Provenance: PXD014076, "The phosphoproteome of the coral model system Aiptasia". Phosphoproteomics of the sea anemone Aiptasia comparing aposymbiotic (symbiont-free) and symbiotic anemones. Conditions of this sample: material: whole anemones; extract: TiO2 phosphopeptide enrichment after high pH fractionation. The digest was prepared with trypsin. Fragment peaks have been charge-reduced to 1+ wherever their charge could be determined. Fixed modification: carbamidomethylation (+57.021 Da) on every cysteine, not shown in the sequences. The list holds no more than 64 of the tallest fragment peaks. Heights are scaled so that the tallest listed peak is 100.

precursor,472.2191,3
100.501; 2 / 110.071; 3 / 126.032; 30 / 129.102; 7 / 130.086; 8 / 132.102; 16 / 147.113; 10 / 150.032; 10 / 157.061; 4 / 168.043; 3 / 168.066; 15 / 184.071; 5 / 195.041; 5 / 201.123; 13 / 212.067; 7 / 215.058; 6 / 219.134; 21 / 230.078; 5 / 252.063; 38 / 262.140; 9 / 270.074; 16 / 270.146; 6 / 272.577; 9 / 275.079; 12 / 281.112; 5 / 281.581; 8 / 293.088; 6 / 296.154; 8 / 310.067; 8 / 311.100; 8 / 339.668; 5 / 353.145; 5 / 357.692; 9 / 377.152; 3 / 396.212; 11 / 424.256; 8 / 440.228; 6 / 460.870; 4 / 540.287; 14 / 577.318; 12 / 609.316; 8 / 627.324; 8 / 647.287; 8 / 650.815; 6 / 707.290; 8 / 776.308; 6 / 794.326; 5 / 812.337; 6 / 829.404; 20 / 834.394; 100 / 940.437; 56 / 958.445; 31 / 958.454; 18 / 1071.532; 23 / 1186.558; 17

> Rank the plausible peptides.
NNDIEDHTTIDK - 99%

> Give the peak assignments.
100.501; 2 none / 110.071; 3 imm H / 126.032; 30 none / 129.102; 7 y1-H2O+ / 130.086; 8 y1-NH3+ / 132.102; 16 none / 147.113; 10 y1+ / 150.032; 10 none / 157.061; 4 none / 168.043; 3 none / 168.066; 15 none / 184.071; 5 none / 195.041; 5 none / 201.123; 13 none / 212.067; 7 b2-NH3+ / 215.058; 6 none / 219.134; 21 none / 230.078; 5 none / 252.063; 38 none / 262.140; 9 y2+ / 270.074; 16 none / 270.146; 6 none / 272.577; 9 none / 275.079; 12 none / 281.112; 5 none / 281.581; 8 none / 293.088; 6 none / 296.154; 8 none / 310.067; 8 none / 311.100; 8 none / 339.668; 5 none / 353.145; 5 none / 357.692; 9 y6++ / 377.152; 3 none / 396.212; 11 none / 424.256; 8 none / 440.228; 6 none / 460.870; 4 none / 540.287; 14 none / 577.318; 12 y5+ / 609.316; 8 none / 627.324; 8 none / 647.287; 8 none / 650.815; 6 none / 707.290; 8 none / 776.308; 6 none / 794.326; 5 none / 812.337; 6 none / 829.404; 20 y7+ / 834.394; 100 none / 940.437; 56 y8-H2O+ / 958.445; 31 y8+ / 958.454; 18 none / 1071.532; 23 y9+ / 1186.558; 17 y10+